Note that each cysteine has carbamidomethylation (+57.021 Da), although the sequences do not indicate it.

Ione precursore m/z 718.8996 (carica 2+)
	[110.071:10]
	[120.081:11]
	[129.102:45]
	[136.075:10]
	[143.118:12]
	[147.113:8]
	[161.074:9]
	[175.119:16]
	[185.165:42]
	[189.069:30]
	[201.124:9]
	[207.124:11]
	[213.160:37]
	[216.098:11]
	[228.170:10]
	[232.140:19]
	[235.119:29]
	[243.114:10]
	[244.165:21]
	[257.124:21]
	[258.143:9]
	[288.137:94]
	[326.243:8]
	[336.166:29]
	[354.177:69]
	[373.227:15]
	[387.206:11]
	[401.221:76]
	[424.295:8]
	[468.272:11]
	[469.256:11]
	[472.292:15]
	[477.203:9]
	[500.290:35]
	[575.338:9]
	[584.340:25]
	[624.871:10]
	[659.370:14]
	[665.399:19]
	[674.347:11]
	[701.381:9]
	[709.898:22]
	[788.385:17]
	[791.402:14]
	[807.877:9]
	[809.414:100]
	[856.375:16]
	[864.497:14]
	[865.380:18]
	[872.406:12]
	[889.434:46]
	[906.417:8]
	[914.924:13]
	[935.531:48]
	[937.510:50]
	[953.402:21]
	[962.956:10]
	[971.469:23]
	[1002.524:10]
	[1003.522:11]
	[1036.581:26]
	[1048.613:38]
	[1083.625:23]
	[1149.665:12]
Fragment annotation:
  257.124 y2+
  354.177 y3+
  809.414 y8+
  937.510 y9+
  469.256 y9++
  1036.581 y10+
  1149.665 y11+
  575.338 y11++
  624.871 y12++
  189.069 b2+
  288.137 b3+
  401.221 b4+
  500.290 b5+
  1083.625 b11+
  659.370 b13++
  336.166 y3-H2O+
  791.402 y8-H2O+
  161.074 a2+
  373.227 a4+
  472.292 a5+
  709.898 prec-H2O++
  185.165 int(VL-CO)
  201.124 int(SI)
  207.124 int(PH-CO)
  213.160 int(VL)
  228.170 int(VK)
  235.119 int(PH)
  258.143 int(GSI)
  110.071 immonium H
Leading candidate: GMVLVKPGSITPHT
P(correct): 99%
Modified residues: none
Formula: C64H109N17O18S
Theoretical neutral mass: 1435.7857 Da
Precursor error: -0.7 ppm
Backbone bonds with an ion: 8 of 13
Observed mass: 1435.785 Da
Residues the ladder does not order: G1-M2, P7-T11

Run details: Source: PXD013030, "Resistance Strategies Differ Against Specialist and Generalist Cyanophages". Sample details: organism: Synechococcus; treatment: cyanophage infection. Peptides were produced with trypsin as the protease. MS2 spectra: HCD, acquired on Q Exactive.